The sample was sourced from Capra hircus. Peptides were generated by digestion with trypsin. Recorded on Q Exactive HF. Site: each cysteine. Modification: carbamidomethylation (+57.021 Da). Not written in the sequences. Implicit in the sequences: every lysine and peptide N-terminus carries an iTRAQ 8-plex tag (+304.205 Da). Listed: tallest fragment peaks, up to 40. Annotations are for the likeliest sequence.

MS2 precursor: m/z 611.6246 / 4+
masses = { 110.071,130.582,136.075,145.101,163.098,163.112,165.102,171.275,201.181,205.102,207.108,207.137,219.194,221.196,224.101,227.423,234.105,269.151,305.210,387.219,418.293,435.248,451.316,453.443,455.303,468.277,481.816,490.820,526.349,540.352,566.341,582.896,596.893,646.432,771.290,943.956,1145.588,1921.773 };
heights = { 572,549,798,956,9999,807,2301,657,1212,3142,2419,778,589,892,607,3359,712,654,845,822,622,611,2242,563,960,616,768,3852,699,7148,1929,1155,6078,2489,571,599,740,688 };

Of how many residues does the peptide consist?
15 residues.

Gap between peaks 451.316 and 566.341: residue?
The gap amounts to 115.025; the matching residue is aspartate (D) at residue mass 115.027.

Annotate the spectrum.
whole tag 305.210
y1 451.316
b3++ 455.303
b4-H2O++ 481.816
b4++ 490.820
b5++ 540.352
y2 566.341
b6++ 596.893
b7++ 646.432

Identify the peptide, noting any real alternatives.
1. KATAVLVIASTDVDK	99%